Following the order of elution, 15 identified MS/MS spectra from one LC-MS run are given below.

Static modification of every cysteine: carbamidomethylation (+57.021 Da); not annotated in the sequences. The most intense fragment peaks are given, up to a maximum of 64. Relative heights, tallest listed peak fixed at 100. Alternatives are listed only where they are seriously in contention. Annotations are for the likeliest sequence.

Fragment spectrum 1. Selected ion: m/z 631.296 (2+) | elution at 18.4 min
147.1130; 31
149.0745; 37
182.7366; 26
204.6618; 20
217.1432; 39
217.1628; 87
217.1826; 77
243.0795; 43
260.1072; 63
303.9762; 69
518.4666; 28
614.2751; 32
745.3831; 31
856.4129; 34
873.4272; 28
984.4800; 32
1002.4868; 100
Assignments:
* 147.1130 = y1
* 745.3831 = y6
* 1002.4868 = y8
* 260.1072 = b2
* 856.4129 = y7-NH3
* 984.4800 = y8-H2O
* 243.0795 = b2-NH3
Interpretation: MQEQQNDLQK, 90%
Residues the ladder does not order: M1-Q2, E3-Q4, Q5-Q9

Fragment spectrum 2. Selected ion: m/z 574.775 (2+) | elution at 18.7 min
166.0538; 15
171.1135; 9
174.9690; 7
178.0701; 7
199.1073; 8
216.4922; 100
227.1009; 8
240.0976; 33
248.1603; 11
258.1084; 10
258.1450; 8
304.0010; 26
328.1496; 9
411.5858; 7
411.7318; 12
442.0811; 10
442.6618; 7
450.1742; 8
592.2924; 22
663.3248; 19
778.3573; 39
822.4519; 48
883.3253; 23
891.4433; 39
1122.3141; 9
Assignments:
* 248.1603 = y2
* 592.2924 = y5
* 663.3248 = y6
* 778.3573 = y7
* 891.4433 = y8
* 258.1084 = b2
* 240.0976 = b2-H2O
Interpretation: EQLDASQETK, 99%
Residues the ladder does not order: E1-Q2, S6-E8, T9-K10

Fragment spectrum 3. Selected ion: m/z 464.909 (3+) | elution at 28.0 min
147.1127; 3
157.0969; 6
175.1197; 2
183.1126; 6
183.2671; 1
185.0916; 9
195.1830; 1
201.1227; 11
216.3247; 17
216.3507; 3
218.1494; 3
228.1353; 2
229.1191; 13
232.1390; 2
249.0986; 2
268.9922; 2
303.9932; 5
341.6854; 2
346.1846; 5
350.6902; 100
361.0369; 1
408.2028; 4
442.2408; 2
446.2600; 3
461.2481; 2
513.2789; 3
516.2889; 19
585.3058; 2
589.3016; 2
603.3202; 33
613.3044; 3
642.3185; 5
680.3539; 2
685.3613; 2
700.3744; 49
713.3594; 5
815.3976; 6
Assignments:
* 147.1127 = y1
* 218.1494 = y2
* 446.2600 = y4
* 680.3539 = y6
* 442.2408 = b4
* 513.2789 = b5
* 642.3185 = b6
* 713.3594 = b7
* 201.1227 = y2-NH3
* 685.3613 = a7
Interpretation: VRGEAEAYAVEAK, 90%
Residues the ladder does not order: V1-E4, Y8-A9, V10-E11

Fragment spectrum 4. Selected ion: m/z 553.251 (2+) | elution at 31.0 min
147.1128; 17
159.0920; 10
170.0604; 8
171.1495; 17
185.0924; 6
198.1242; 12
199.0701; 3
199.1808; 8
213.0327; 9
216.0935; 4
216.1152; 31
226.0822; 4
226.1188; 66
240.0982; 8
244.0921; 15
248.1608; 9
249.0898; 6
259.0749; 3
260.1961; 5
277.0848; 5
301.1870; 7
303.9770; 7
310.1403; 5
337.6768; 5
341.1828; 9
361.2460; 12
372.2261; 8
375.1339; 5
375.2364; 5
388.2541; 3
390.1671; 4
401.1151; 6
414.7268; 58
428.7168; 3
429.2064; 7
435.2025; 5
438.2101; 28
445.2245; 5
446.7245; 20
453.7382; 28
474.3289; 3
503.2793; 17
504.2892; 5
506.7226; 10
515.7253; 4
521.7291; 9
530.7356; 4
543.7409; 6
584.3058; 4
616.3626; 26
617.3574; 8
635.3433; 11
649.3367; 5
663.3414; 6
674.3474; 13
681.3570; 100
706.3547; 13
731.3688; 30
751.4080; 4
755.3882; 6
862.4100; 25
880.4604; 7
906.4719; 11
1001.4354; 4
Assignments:
* 375.2364 = y3
* 674.3474 = y6
* 337.6768 = y6(2+)
* 731.3688 = y7
* 862.4100 = y8
* 244.0921 = b2
* 375.1339 = b3
* 226.0822 = b2-H2O
Interpretation: NEMGPSDLSR, 90%
Residues the ladder does not order: N1-E2, P5-D7, L8-R10
Further peaks fit a co-eluting peptide: VVPQPPDAPGK (2+), giving y1 147.1128, y3 301.1870, y4 372.2261, y6 584.3058, y7 681.3570, y9 906.4719

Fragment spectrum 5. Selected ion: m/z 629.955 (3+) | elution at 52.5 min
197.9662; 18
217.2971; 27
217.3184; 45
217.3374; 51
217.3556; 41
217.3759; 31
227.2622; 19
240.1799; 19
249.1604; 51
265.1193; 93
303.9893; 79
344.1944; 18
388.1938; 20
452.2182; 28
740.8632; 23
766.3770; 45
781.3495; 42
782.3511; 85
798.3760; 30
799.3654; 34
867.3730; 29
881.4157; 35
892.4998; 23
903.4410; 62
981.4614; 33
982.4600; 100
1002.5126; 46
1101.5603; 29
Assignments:
* 766.3770 = y6
* 903.4410 = y7
* 452.2182 = y7(2+)
* 1002.5126 = y8
* 1101.5603 = y9
* 740.8632 = y12(2+)
* 798.3760 = y13(2+)
* 265.1193 = a2
Interpretation: YEDTDYVVHNSYLNR, 90%
Residues the ladder does not order: Y1-E2, T4-Y6, N10-R15

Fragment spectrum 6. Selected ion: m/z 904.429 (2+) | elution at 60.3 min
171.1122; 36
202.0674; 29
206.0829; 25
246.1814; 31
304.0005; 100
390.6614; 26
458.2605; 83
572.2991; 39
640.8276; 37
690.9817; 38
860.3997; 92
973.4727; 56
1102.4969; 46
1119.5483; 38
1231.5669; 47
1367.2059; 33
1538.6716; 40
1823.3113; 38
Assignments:
* 246.1814 = y2
* 458.2605 = y4
* 572.2991 = y5
* 860.3997 = y7
* 973.4727 = y8
* 1231.5669 = y10
* 1538.6716 = y13
* 171.1122 = b2
Interpretation: GIVGSYEELCQNPDVK, 99%
Residues the ladder does not order: G1-I2, G4-Y6, C10-Q11, P13-D14, V15-K16

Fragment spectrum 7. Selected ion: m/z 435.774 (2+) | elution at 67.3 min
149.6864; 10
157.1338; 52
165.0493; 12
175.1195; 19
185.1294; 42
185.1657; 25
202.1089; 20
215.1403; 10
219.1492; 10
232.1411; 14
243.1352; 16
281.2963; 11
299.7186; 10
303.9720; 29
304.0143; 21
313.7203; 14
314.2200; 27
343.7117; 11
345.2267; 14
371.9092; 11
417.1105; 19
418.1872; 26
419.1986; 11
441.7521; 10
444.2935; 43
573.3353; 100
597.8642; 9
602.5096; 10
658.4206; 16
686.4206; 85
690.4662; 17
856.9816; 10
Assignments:
* 175.1195 = y1
* 232.1411 = y2
* 345.2267 = y3
* 444.2935 = y4
* 573.3353 = y5
* 686.4206 = y6
* 343.7117 = y6(2+)
* 185.1294 = b2
* 157.1338 = a2
* 215.1403 = int(IE-CO)
* 243.1352 = int(IE)
Interpretation: ALIEVLGR, 99%
Residues the ladder does not order: A1-L2

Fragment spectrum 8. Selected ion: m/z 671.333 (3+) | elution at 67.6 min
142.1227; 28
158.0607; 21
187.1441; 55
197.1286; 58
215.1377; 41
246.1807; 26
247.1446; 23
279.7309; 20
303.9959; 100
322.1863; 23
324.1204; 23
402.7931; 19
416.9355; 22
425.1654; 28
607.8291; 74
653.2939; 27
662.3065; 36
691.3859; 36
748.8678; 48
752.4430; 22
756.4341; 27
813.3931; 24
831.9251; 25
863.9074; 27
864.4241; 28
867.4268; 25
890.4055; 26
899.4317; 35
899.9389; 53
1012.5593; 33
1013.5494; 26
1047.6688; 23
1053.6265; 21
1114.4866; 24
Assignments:
* 246.1807 = y2
* 752.4430 = y6
* 1012.5593 = y8
* 748.8678 = y12(2+)
* 813.3931 = y13(2+)
* 863.9074 = y14(2+)
* 899.4317 = y15(2+)
* 215.1377 = b2
* 867.4268 = y15-CH4SO(2+)
* 197.1286 = b2-H2O
* 187.1441 = a2
* 899.9389 = y15(2+) 13C
Interpretation: LTATEAM(ox)EHPYFYPVVK, 90%
Residues the ladder does not order: L1-T2, A6-H9, P10-Y11, F12-V15, V16-K17

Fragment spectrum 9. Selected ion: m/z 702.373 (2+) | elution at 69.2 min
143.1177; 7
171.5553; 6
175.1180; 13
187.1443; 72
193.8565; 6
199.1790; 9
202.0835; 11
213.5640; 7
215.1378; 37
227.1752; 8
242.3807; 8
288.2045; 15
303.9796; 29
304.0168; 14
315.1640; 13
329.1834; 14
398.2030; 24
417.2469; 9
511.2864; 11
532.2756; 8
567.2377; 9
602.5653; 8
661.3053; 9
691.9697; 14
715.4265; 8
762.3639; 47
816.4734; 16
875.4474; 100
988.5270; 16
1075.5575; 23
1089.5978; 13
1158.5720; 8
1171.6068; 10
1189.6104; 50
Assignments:
* 175.1180 = y1
* 288.2045 = y2
* 417.2469 = y3
* 532.2756 = y4
* 661.3053 = y5
* 762.3639 = y6
* 875.4474 = y7
* 988.5270 = y8
* 1075.5575 = y9
* 1189.6104 = y10
* 215.1378 = b2
* 329.1834 = b3
* 1171.6068 = y10-H2O
* 398.2030 = b4-H2O
* 511.2864 = b5-H2O
* 187.1443 = a2
* 199.1790 = int(IL-CO)
* 202.0835 = int(NS)
* 227.1752 = int(IL)
* 315.1640 = int(INS)
Interpretation: TINSILTEDEIR, 99%
Residues the ladder does not order: T1-I2

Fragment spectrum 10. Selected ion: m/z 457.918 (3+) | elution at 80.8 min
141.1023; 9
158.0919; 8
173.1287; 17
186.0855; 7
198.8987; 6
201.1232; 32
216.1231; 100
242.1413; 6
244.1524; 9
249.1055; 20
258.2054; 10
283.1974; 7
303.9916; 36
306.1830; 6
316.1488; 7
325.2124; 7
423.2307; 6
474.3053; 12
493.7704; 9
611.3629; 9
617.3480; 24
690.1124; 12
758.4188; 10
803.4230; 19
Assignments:
* 474.3053 = y4
* 611.3629 = y5
* 306.1830 = y5(2+)
* 758.4188 = y6
* 493.7704 = y8(2+)
* 186.0855 = b2
* 158.0919 = a2
Interpretation: NASIDIFHSIVR, 90%
Residues the ladder does not order: N1-A2, S3-I4, D5-I6, S9-R12

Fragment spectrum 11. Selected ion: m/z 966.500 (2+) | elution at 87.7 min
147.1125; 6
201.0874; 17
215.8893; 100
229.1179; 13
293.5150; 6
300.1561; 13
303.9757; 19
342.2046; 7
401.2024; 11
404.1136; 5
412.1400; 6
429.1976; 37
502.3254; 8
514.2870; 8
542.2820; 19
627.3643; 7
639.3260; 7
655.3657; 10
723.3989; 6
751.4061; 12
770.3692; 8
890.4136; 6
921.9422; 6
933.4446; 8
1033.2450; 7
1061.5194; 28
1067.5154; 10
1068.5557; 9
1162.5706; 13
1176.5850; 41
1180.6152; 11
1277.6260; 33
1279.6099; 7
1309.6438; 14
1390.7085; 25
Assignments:
* 1176.5850 = y10
* 1277.6260 = y11
* 639.3260 = y11(2+)
* 1390.7085 = y12
* 201.0874 = b2
* 300.1561 = b3
* 429.1976 = b4
* 542.2820 = b5
* 655.3657 = b6
* 1061.5194 = y9-H2O
* 401.2024 = a4
* 514.2870 = a5
* 229.1179 = int(EV)
* 342.2046 = int(VEI)
Interpretation: AEVEILTPVTFHGMYKP, 90%
Residues the ladder does not order: A1-E2, P8-P17

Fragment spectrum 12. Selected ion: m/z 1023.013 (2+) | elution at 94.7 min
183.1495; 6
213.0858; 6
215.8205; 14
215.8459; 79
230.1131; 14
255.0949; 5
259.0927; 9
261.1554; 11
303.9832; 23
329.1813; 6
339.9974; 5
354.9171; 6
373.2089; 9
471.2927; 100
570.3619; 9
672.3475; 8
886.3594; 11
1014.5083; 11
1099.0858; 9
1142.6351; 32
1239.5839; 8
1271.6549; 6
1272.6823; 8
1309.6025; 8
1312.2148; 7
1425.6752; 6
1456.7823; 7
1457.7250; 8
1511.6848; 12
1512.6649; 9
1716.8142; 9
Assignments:
* 261.1554 = y3
* 471.2927 = y5
* 570.3619 = y6
* 1142.6351 = y11
* 230.1131 = b2
* 329.1813 = b3
* 213.0858 = b2-NH3
* 886.3594 = b8-NH3
* 672.3475 = int(PAAFWV)
Interpretation: QTVMEGQEPAAFWVPLGGK, 90%
Residues the ladder does not order: Q1-T2, M4-E8, P9-W13, P15-L16, G17-K19

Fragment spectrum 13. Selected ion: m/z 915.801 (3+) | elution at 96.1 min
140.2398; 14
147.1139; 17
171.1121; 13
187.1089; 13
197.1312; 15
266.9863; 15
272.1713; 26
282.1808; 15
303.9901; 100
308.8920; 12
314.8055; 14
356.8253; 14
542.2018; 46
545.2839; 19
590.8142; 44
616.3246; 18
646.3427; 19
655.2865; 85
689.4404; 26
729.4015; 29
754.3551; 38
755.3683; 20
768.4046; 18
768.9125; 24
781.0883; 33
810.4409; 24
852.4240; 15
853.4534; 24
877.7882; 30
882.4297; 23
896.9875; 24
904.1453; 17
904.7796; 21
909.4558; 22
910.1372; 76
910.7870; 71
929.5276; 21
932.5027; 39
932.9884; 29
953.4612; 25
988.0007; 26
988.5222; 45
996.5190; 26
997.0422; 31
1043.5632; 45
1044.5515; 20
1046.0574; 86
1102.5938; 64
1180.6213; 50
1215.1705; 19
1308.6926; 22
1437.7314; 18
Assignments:
* 272.1713 = y2
* 545.2839 = y4
* 616.3246 = y5
* 729.4015 = y6
* 929.5276 = y8
* 1043.5632 = y9
* 1180.6213 = y10
* 590.8142 = y10(2+)
* 1308.6926 = y11
* 768.4046 = y14(2+)
* 853.4534 = y16(2+)
* 896.9875 = y17(2+)
* 932.5027 = y18(2+)
* 996.5190 = y19(2+)
* 1046.0574 = y20(2+)
* 1102.5938 = y21(2+)
* 542.2018 = b5
* 655.2865 = b6
* 754.3551 = b7
* 882.4297 = b8
* 953.4612 = b9
* 1437.7314 = b15
* 646.3427 = y11-NH3(2+)
* 988.0007 = y19-NH3(2+)
* 910.1372 = parent-NH3(3+)
* 171.1121 = int(GL)
* 768.9125 = y14(2+) 13C
Interpretation: DAMSHLVQASGLGGLQHNTVLASWPR, 99%
Residues the ladder does not order: D1-H5, G11-L12, G13-L15, T19-V20, S23-W24, P25-R26

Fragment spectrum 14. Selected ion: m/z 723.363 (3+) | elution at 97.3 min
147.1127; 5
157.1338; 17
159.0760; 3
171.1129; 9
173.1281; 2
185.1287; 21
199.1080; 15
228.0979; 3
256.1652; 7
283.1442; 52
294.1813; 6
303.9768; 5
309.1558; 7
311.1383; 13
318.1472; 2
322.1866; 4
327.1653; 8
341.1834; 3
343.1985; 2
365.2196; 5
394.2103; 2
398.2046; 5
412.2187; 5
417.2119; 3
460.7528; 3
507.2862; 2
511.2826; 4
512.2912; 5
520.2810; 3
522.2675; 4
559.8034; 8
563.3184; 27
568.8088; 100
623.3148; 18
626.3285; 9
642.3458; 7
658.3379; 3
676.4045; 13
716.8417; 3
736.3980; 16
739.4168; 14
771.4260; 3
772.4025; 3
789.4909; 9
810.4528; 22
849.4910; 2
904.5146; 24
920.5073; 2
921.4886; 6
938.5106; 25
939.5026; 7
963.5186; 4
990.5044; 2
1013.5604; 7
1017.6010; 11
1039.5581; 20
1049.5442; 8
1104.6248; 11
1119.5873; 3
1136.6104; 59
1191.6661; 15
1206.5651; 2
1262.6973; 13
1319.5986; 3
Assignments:
* 322.1866 = y2
* 522.2675 = y4
* 623.3148 = y5
* 736.3980 = y6
* 849.4910 = y7
* 963.5186 = y8
* 1319.5986 = b12
* 716.8417 = b13(2+)
Interpretation: VSSEAHLYNGFNLLTAEFR, 90%
Residues the ladder does not order: V1-F11, A16-E17, F18-R19
Further peaks fit a co-eluting peptide: ALASSLDILPTFAK (2+), giving y1 147.1127, b2 185.1287, b3 256.1652, b4 343.1985, y3 365.2196, y5 563.3184, b7 658.3379, y6 676.4045, b8 771.4260, y7 789.4909, y8 904.5146, y9 1017.6010, y10 1104.6248, y11 1191.6661, y12 1262.6973

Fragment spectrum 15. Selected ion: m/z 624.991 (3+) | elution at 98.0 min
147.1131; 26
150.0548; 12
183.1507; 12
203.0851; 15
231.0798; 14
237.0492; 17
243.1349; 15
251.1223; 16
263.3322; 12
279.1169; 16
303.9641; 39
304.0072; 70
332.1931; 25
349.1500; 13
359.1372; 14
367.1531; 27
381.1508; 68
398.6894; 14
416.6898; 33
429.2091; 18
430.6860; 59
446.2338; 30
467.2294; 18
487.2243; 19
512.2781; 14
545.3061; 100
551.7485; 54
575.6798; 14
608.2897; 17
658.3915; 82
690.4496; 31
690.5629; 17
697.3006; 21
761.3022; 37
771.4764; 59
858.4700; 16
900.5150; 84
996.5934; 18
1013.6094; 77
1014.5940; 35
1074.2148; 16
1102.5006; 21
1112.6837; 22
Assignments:
* 147.1131 = y1
* 332.1931 = y3
* 446.2338 = y4
* 545.3061 = y5
* 658.3915 = y6
* 771.4764 = y7
* 900.5150 = y8
* 1013.6094 = y9
* 1112.6837 = y10
* 761.3022 = b6
* 381.1508 = b6(2+)
* 430.6860 = b7(2+)
* 487.2243 = b8(2+)
* 1102.5006 = b9
* 551.7485 = b9(2+)
* 608.2897 = b10(2+)
* 429.2091 = y4-NH3
* 231.0798 = b2-CH4SO
* 697.3006 = b6-CH4SO
* 243.1349 = int(LE)
Interpretation: M(ox)M(ox)DLTHVLEIIVNGQK, 99%
Residues the ladder does not order: M1-H6, G14-Q15

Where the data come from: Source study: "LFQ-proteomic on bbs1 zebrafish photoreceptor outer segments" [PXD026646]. The biological source of the sample is Danio rerio. Study of the role of Bbs1/BBSome in zebrafish photoreceptor outer segment protein composition. Outer segments were mechanically isolated and sucrose-gradient enriched from adult (5 month) zygotic bbs1 mutants and wild-type sibling controls (4 pooled samples each) and analysed by label-free quantitative proteomics. The sample: material: photoreceptor outer segments (retina); genotype: bbs1 knockout; time: adult, 5 months; extract: sucrose gradient enriched outer segments. Enzyme: trypsin. Spectra were recorded on Q Exactive HF using HCD fragmentation.